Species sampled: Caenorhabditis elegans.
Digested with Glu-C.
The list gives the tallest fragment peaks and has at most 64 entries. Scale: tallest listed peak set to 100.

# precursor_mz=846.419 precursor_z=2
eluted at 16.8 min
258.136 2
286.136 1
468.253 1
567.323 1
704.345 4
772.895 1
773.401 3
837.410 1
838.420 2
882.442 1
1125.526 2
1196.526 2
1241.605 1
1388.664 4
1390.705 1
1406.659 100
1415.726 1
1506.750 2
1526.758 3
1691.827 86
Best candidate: WVPIADQKTQFTEE
P(correct): 90%
Theoretical neutral mass: 1690.8203 Da | Bonds covered: 5 of 13
Fragment assignments: {"1125.526": "y9", "1196.526": "y10", "1406.659": "y12", "567.323": "b5", "1415.726": "b12", "772.895": "b13^2+", "1388.664": "y12-18", "1526.758": "b13-18", "837.410": "p-18^2+"}